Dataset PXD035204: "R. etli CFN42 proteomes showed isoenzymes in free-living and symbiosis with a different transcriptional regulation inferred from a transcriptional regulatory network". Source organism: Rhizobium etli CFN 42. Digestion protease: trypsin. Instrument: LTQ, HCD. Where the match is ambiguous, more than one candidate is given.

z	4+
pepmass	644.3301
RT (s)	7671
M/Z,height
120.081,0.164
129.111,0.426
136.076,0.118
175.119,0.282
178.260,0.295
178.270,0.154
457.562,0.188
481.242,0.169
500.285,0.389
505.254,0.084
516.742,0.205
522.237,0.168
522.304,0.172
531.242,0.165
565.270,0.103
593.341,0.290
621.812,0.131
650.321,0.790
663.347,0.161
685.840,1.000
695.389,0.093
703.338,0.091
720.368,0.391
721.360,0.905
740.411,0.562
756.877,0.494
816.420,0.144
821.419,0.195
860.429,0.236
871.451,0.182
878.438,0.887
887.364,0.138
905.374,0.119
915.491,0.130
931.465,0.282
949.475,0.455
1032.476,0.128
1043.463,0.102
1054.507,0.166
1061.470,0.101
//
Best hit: HAIEHLDESPIGAAALAGTGYPIDR
Confidence: near certain
Other contenders: none found
Modified residues: none; Elemental formula: C113H176N32O37; Theoretical neutral mass: 2573.2874 Da; Precursor mass error: +1.5 ppm; Cleavages seen: 14 of 24; Protein match: Argininosuccinate lyase (argH, Q2K3P2); Location: 195-219; Organism: Rhizobium etli; Precursor neutral mass: 2573.291 Da; Order not fixed by the main ion series: H1-S9, P22-D24
Fragment matches: 175.119 y1; 500.285 y4; 663.347 y5; 720.368 y6; 821.419 y7; 878.438 y8; 949.475 y9; 1032.476 b9; 516.742 b9++; 565.270 b10++; 621.812 b11++; 650.321 b12++; 685.840 b13++; 457.562 b13+++; 721.360 b14++; 481.242 b14+++; 756.877 b15++; 703.338 y6-NH3; 860.429 y8-H2O; 931.465 y9-H2O; 871.451 y18-NH3++; 136.076 imm. Y